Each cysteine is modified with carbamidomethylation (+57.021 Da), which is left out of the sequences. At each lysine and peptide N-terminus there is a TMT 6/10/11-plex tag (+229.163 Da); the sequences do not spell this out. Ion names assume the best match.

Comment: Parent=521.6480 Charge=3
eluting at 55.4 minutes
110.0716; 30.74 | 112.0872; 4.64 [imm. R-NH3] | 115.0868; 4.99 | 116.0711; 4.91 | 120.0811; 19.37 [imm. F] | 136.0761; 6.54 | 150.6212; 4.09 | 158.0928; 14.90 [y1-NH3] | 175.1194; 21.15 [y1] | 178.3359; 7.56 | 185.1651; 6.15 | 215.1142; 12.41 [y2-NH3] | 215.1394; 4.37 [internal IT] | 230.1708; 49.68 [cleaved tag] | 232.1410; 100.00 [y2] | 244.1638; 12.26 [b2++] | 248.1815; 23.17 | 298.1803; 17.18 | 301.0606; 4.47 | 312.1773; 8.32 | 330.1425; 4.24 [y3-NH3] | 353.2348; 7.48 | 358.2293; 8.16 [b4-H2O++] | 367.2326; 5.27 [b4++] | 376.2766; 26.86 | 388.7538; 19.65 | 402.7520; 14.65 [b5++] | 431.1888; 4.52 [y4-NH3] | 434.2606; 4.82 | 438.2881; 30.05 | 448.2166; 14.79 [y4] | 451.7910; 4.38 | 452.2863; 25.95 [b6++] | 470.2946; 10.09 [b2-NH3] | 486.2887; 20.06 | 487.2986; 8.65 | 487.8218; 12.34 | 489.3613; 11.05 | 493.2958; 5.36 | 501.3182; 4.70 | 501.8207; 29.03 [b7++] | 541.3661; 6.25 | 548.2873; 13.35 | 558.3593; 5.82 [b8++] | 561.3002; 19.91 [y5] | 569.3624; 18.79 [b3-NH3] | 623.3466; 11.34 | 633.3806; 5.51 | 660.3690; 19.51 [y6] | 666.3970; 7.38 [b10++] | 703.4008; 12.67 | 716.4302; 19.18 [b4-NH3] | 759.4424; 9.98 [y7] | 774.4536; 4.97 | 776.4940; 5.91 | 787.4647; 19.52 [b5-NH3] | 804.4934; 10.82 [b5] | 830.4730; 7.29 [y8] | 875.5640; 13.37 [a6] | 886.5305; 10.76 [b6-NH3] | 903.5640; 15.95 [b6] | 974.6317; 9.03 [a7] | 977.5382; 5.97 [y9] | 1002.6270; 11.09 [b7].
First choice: TRVFAVVITDGR
ID confidence: 99%
Molecular formula: C67[13C]4H120N19[15N]O19; Calculated monoisotopic mass: 1561.9143 Da; Mass error: +5.0 ppm; Taxon: Homo sapiens; Order not shown by the fragments: T1-R2, T9-D10

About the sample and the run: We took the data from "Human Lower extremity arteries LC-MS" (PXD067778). Biological source: Homo sapiens. Sample conditions: material: lower extremity artery. The protein sample was treated with trypsin for digestion. MS/MS on TripleTOF 5600, fragmentation by HCD.